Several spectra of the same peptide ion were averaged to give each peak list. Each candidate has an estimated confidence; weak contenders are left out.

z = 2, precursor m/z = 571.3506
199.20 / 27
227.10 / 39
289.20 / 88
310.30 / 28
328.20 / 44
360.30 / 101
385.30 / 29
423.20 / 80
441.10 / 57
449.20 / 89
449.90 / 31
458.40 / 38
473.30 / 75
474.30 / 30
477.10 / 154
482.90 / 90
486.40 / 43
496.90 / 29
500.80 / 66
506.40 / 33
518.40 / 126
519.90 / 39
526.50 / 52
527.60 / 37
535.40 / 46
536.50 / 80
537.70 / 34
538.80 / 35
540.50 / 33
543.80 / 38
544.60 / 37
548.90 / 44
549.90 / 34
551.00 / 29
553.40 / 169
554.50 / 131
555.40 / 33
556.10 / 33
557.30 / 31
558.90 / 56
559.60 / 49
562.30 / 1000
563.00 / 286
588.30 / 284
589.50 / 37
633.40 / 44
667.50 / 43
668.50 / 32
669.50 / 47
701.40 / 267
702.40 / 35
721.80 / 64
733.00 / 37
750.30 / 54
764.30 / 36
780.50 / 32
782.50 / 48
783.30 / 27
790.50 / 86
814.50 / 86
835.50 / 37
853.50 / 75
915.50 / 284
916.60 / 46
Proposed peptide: LLTLIDLANR (0.99)
Elemental formula: C51H92N14O15; Theoretical neutral mass: 1140.6867 Da; From protein: COP9 signalosome complex subunit 7 (csn71, Q9UUJ7); Species: Schizosaccharomyces pombe
Peak labels:
  199.20 a2
  227.10 b2
  289.20 y2
  310.30 b3-H2O
  328.20 b3
  360.30 y3
  423.20 b4-H2O
  473.30 y4
  474.30 y4 isotope
  562.30 parent-H2O 2+
  588.30 y5
  669.50 b6
  701.40 y6
  702.40 y6 isotope
  782.50 b7
  814.50 y7
  835.50 b8-H2O
  853.50 b8
  915.50 y8
  916.60 y8 isotope

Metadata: The sample comes from Schizosaccharomyces pombe. Ions fragmented via CID. Fragment tolerance: 0.5 m/z.